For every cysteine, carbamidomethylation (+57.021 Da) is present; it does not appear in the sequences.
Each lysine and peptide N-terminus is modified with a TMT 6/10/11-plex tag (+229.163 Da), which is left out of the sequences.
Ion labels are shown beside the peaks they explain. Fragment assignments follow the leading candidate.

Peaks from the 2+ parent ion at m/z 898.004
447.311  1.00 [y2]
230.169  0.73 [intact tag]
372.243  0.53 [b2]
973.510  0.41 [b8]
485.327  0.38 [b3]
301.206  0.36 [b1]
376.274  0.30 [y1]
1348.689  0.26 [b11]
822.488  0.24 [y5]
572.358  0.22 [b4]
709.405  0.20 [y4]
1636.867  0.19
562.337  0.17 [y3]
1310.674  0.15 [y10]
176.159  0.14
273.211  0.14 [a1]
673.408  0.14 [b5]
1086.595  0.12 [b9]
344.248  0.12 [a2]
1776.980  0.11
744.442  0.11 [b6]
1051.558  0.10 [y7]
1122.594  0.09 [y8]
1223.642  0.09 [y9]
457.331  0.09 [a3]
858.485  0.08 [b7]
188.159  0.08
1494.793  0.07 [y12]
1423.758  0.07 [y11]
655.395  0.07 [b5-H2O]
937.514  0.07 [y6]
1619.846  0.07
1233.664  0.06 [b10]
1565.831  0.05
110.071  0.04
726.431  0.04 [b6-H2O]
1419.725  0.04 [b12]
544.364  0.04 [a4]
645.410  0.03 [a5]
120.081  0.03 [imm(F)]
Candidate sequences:
  AALSTANDIFDAK	99%
Mods: only the fixed ones
Cleavages seen: 12 of 12
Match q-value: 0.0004
Order not fixed by the main ion series: none

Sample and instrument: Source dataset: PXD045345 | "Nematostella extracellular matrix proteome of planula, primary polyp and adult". The sample was prepared from Nematostella vectensis. Proteins were subjected to digestion with trypsin. Data acquired on Q Exactive.